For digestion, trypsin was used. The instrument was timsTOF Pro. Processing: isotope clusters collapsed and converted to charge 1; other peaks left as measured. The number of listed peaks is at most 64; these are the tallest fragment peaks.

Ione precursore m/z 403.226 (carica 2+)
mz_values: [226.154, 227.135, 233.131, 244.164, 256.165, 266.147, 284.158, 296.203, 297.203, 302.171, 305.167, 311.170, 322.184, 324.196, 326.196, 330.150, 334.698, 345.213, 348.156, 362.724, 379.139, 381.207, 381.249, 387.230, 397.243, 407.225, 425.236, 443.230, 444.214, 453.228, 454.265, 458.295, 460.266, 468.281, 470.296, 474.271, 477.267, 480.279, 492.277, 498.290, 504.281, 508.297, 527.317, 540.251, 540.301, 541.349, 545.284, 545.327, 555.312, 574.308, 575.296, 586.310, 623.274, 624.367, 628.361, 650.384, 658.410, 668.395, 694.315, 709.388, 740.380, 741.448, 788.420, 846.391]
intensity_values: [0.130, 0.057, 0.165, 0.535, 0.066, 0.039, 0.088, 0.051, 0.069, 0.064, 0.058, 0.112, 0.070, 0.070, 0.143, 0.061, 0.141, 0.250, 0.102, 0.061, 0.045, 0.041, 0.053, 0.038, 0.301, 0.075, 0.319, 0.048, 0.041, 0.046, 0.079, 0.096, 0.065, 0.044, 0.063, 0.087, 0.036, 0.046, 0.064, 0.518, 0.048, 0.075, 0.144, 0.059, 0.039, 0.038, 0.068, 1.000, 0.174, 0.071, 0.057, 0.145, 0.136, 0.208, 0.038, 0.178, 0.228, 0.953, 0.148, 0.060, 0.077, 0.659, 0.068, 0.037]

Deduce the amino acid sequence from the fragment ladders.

The precursor has m/z 403.226 and charge 2+, which gives a neutral mass of 804.437 Da.

y ions in order from the C-terminus, measured from water plus a proton (19.018):
y2 244.164: +225.146 = a gap, perhaps K + P
y3 345.213: +101.049 = T
y4 458.295: +113.082 = L/I
y5 545.327: +87.032 = S
y6 658.410: +113.083 = L/I
Last y -> MH+ (whole peptide): 147.03 = M(+15.99)

Combined: M(ox)LSLT[225.146]. These steps give only the mass of each gap. L = Leu or Ile.

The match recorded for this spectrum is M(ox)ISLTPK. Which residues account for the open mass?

225.146 = PK (calculated 225.148)
Total: 804.442 Da calculated, 804.437 Da from the precursor.

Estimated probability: 99%
Annotation:
545.33: y5
244.16: y2
498.29: b5-CH4SO
397.24: b4-CH4SO
345.21: y3
658.41: y6
233.13: a2
527.32: y5-H2O
226.15: y2-H2O
348.16: b3
458.30: y4
284.16: b3-CH4SO
302.17: int(SLT)
330.15: b3-H2O
227.14: y2-NH3
443.23: b4-H2O